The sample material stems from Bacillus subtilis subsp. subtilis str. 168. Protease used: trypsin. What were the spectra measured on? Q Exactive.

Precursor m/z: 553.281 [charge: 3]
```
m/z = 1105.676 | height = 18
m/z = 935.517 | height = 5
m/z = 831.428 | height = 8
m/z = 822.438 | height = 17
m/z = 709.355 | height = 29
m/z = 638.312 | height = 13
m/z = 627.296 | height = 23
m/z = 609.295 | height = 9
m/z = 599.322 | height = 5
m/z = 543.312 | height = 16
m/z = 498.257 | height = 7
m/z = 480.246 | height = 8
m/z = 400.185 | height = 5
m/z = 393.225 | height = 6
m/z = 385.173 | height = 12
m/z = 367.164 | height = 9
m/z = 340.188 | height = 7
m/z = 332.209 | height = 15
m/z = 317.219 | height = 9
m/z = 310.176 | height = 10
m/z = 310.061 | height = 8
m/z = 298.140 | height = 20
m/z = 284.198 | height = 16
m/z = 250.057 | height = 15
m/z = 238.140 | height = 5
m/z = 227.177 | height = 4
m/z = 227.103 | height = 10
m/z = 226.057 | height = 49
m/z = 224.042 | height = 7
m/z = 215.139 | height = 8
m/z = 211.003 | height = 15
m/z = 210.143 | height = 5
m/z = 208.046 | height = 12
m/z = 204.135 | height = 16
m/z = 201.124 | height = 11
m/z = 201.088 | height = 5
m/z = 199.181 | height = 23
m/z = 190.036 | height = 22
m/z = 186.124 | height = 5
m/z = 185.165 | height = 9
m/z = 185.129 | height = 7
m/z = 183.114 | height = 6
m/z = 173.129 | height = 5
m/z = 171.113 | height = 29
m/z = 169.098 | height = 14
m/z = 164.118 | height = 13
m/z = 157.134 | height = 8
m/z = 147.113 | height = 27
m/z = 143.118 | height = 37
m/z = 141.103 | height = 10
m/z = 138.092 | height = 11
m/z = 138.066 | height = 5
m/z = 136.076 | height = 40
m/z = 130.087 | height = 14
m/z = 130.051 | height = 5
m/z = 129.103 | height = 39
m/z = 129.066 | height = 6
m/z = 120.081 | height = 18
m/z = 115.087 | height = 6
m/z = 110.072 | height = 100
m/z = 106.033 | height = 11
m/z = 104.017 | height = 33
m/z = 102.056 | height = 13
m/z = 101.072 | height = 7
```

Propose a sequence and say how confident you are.
PAESIEISSNSPEIGK 99%

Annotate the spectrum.
129.103: y_1-H2O, 147.113: y_1, 627.296: b_6, 298.140: b_3, 204.135: y_2, 543.312: y_5, 169.098: b_2, 130.087: y_1-NH3, 102.056: imm E, 385.173: b_4, 141.103: a_2, 367.164: b_4-H2O, 609.295: b_6-H2O, 317.219: y_3, 831.428: y_8, 480.246: b_5-H2O, 340.188: int. PEI, 498.257: b_5, 186.124: y_2-H2O

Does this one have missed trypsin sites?
Zero missed sites.